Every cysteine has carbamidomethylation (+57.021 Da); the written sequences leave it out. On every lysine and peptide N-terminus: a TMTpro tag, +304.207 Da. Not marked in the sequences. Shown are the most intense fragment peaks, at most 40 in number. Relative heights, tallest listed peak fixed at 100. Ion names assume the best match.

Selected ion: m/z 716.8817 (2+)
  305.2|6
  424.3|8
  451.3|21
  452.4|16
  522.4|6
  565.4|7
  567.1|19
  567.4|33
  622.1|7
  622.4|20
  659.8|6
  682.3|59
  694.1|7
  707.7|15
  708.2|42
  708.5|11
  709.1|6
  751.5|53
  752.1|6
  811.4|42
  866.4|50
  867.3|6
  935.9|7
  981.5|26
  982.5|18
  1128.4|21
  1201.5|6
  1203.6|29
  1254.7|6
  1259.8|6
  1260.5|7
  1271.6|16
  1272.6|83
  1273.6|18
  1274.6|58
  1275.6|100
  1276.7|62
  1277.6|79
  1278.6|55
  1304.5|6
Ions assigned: 451.3 = y1; 565.4 = y2; 622.4 = y3; 751.5 = y4; 866.4 = y5; 981.5 = y6; 452.4 = b1; 567.4 = b2; 682.3 = b3; 811.4 = b4; 982.5 = b6; 424.3 = a1; 708.2 = precursor-H2O++; 867.3 = y5 M+1
Potential peptides:
1) FDDEGNK (confident)
Mods: only the fixed ones; Share of listed intensity explained: 38%; Organism: Streptomyces formicae; Neutral mass: 1431.749 Da

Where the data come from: The sample analysed here came from Streptomyces formicae. The sample: material: whole-cell biomass; medium: SFM agar; time: 5 days growth. The digest was prepared with trypsin. Spectra were acquired by CID fragmentation; the instrument was Orbitrap Eclipse. MS2 resolution: low (0.5 m/z tolerance).